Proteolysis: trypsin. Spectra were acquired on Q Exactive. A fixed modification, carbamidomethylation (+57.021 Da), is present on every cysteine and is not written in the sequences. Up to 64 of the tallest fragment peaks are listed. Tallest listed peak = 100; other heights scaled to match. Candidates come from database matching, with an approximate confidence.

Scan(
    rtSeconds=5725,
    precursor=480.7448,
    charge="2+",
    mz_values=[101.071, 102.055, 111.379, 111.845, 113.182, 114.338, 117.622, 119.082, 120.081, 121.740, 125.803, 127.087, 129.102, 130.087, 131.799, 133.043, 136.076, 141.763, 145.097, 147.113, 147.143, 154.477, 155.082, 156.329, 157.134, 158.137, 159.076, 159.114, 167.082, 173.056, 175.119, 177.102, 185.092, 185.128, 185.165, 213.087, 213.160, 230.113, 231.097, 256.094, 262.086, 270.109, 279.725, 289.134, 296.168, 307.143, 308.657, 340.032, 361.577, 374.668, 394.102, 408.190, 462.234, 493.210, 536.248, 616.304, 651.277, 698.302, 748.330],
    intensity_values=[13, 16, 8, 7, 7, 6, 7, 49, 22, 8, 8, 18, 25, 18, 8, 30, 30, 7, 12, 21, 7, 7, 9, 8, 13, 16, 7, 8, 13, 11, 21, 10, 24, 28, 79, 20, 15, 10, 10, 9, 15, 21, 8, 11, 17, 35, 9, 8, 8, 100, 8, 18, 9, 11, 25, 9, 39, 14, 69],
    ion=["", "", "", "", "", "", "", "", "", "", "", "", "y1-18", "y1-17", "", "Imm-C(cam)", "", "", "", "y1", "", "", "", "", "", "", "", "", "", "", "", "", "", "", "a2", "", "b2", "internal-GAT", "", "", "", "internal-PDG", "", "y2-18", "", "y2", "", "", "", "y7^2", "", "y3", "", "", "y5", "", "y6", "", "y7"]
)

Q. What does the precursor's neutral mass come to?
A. Evaluating 2 × (m/z − 1.00728) gives 959.475 Da.

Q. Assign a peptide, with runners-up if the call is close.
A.
1. LVPDGATCK (secure, 99%)

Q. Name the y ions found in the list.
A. y1, y2, y3, y5, y6 and y7.

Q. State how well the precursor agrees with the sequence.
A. m/z calculated: 480.7446. Resulting error: +0.4 ppm.

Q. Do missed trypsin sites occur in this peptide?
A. Missed sites: 0.

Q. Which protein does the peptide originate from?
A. Large ribosomal subunit protein uL16 (bma-rpl-10.2, A0A0J9XX34), residues 190 to 198 (not unique: other genes encoding it, 1).